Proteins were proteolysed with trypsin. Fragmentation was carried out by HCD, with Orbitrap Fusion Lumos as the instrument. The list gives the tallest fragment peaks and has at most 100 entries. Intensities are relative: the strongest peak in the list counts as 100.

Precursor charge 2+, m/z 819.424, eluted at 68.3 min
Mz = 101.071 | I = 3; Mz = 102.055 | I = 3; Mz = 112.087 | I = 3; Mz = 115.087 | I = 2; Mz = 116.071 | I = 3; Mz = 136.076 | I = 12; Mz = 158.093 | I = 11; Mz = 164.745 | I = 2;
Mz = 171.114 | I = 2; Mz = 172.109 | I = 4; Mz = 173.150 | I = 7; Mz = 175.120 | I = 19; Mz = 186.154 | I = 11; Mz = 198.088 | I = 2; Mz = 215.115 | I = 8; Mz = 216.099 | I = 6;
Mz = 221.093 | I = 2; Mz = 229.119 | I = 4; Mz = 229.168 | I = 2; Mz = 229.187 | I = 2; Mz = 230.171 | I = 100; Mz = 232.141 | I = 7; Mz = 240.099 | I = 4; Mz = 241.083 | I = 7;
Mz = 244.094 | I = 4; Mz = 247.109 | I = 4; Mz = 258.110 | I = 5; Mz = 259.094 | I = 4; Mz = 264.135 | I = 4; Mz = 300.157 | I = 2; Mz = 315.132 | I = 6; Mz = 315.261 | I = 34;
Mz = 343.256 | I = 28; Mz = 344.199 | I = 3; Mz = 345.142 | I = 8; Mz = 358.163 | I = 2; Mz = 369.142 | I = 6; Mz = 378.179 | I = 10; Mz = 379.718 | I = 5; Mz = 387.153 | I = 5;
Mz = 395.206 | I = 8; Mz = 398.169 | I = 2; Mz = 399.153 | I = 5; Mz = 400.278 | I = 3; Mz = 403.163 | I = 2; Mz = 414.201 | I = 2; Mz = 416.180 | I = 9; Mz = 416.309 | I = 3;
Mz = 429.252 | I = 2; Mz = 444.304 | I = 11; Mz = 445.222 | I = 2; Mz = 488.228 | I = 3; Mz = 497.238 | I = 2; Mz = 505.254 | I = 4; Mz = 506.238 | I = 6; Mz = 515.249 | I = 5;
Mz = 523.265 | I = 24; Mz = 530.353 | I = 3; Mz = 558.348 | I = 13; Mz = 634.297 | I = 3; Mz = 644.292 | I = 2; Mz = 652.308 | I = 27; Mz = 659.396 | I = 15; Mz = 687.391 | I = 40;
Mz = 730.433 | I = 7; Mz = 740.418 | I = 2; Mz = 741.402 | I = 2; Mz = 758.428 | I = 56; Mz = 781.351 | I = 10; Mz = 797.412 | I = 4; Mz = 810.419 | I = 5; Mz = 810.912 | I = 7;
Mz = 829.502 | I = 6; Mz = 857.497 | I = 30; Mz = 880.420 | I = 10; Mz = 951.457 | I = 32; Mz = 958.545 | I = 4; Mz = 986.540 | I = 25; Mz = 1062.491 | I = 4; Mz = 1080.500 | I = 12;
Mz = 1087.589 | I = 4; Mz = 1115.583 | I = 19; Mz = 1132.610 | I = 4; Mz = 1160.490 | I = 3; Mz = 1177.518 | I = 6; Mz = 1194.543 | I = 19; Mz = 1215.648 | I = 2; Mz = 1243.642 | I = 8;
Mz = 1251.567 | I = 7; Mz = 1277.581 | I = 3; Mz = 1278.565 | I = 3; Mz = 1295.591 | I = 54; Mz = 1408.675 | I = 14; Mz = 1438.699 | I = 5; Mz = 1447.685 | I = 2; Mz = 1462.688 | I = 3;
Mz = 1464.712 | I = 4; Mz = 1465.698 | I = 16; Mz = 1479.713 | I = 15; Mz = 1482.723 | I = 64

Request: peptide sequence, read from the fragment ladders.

For precursor m/z 819.424 and charge 2+: neutral mass 1636.833 Da.

y-ion ladder, read starting at the C-terminus, from H2O plus a proton (19.018):
y1 175.120: +156.102 = R
y2 232.141: +57.021 = G
y3 395.206: +163.065 = Y
y4 523.265: +128.059 = Q
y5 652.308: +129.043 = maybe E
y6 781.351: +129.043 = E
y7 880.420: +99.069 = V
y8 951.457: +71.037 = A
y9 1080.500: +129.043 = E
y10 1194.543: +114.043 = N
y11 1295.591: +101.048 = T
The last y ion falls 342.25 short of MH+, which corresponds to L/I with the terminal +229.16

b ladder as read from the N-terminus, with a proton (1.007) as the base:
b1 343.256: +342.249 = L/I with the terminal +229.16
b2 444.304: +101.048 = T
b3 558.348: +114.044 = N
b4 687.391: +129.043 = E
b5 758.428: +71.037 = A
b6 857.497: +99.069 = V
b7 986.540: +129.043 = E
b8 1115.583: +129.043 = maybe E
b9 1243.642: +128.059 = Q
Remaining mass between the last b ion and MH+ - H2O: 376.19 = a gap, left open

Together the steps give [TMT6plex]-LTNEAVE{129.043}QYGR, with each open stretch written as its mass. Any L could be I.

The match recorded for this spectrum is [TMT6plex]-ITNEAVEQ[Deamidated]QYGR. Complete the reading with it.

129.043: Q[Deamidated], 129.043 by calculation
Whole peptide: calculated 1636.826 Da, measured 1636.833.

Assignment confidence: 99%
Peaks accounted for: 175.12 = y1; 232.14 = y2; 395.21 = y3; 523.27 = y4; 652.31 = y5; 781.35 = y6; 880.42 = y7; 951.46 = y8; 1080.50 = y9; 1194.54 = y10; 1295.59 = y11; 343.26 = b1; 444.30 = b2; 558.35 = b3; 687.39 = b4; 758.43 = b5; 857.50 = b6; 986.54 = b7; 1115.58 = b8; 1243.64 = b9; 158.09 = y1-NH3; 215.12 = y2-NH3; 378.18 = y3-NH3; 505.25 = y4-H2O; 506.24 = y4-NH3; 1062.49 = y9-H2O; 1177.52 = y10-NH3; 1277.58 = y11-H2O; 1278.57 = y11-NH3; 740.42 = b5-H2O; 741.40 = b5-NH3; 315.26 = a1; 416.31 = a2; 530.35 = a3; 659.40 = a4; 730.43 = a5; 829.50 = a6; 958.55 = a7; 1087.59 = a8; 1215.65 = a9; 810.42 = prec-H2O++; 810.91 = prec-NH3++; 171.11 = int AV; 198.09 = int TN-H2O; 216.10 = int TN; 221.09 = int YG; 229.12 = int VE; 241.08 = int EQ[Deamidated]-H2O; 244.09 = int NE; 258.11 = int Q[Deamidated]Q; 259.09 = int EQ[Deamidated]; 300.16 = int EAV; 315.13 = int NEA; 345.14 = int TNE; 358.16 = int VEQ[Deamidated]; 369.14 = int EQ[Deamidated]Q-H2O; 387.15 = int EQ[Deamidated]Q; 414.20 = int NEAV; 416.18 = int TNEA; 101.07 = Imm-Q; 102.06 = Imm-E; 112.09 = Imm-R-NH3; 136.08 = Imm-Y; 230.17 = intact tag